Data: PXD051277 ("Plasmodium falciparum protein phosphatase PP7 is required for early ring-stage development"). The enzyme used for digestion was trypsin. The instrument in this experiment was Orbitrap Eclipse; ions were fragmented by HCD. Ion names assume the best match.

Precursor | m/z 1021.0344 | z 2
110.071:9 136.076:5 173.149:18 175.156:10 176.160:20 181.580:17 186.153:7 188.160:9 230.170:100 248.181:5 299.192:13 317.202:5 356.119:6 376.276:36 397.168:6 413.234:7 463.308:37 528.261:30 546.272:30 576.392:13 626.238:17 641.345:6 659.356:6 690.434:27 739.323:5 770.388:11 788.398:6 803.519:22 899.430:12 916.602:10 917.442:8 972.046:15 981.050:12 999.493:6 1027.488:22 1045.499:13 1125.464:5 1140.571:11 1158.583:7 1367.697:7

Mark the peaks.
376.276 [y1 +K(+229.16)], 463.308 [y2 +S], 576.392 [y3 +I], 690.434 [y4 +N], 803.519 [y5 +I], 916.602 [y6 +I], 397.168 [b1 +(+229.16)-S(+79.97)], 626.238 [b3 +ND], 739.323 [b4 +I], 1125.464 [b7 +EEQ], 413.234 [b2-98], 528.261 [b3-98], 641.345 [b4-98], 770.388 [b5-98], 899.430 [b6-98], 1027.488 [b7-98], 1140.571 [b8-98], 1367.697 [b10-98], 972.046 [precursor-98^2], 230.170 [intact tag]

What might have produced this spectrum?
(+229.16)-S(+79.97)NDIEEQIINISK(+229.16) (firm)